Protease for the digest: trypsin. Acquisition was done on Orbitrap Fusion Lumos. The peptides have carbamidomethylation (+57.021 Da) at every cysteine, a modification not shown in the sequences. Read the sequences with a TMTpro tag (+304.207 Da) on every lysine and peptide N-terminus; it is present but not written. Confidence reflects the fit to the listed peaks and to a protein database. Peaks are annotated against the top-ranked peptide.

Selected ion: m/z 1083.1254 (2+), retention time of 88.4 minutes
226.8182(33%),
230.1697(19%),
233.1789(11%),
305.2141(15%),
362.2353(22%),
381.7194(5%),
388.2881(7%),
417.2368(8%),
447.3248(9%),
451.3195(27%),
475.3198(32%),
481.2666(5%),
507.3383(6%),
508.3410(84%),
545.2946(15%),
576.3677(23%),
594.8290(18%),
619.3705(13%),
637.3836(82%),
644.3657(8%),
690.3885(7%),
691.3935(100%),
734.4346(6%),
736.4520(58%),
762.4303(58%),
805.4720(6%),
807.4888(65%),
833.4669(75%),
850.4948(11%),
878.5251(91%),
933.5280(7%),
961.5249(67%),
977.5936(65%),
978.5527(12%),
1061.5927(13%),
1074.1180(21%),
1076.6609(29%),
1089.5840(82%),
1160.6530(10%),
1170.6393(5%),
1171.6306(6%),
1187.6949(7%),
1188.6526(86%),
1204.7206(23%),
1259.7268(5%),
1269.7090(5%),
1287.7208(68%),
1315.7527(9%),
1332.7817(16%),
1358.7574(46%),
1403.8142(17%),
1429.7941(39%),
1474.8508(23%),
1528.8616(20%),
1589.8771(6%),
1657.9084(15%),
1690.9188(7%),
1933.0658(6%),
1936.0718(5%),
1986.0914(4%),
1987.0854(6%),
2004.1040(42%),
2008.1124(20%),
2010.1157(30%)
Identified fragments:
mz,ion
305.21,cleaved tag
362.24,b1
447.32,a2
451.32,y1
475.32,b2
508.34,y2
576.37,b3
619.37,y3-H2O
637.38,y3
691.39,b4
734.43,a5
736.45,y4
762.43,b5
805.47,a6
807.49,y5
833.47,b6
878.53,y6
933.53,a7
961.52,b7
977.59,y7
1061.59,a8
1074.12,prec-H2O++
1076.66,y8
1089.58,b8
1160.65,a9
1170.64,b9-H2O
1171.63,b9-NH3
1187.69,y9-NH3
1188.65,b9
1204.72,y9
1259.73,a10
1269.71,b10-H2O
1287.72,b10
1315.75,y10-NH3
1332.78,y10
1358.76,b11
1403.81,y11
1429.79,b12
1474.85,y12
1528.86,b13
1589.88,y13
1657.91,b14
1690.92,y14
Leading candidate: GLTDAAQQVVAAVEGK
Probability correct: 99%
Elemental formula: C82[13C]14H163N21[15N]4O30; Monoisotopic mass: 2164.2349 Da; Bonds covered: 15 of 15; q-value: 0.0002; Observed mass: 2164.236 Da; Order not shown by the fragments: none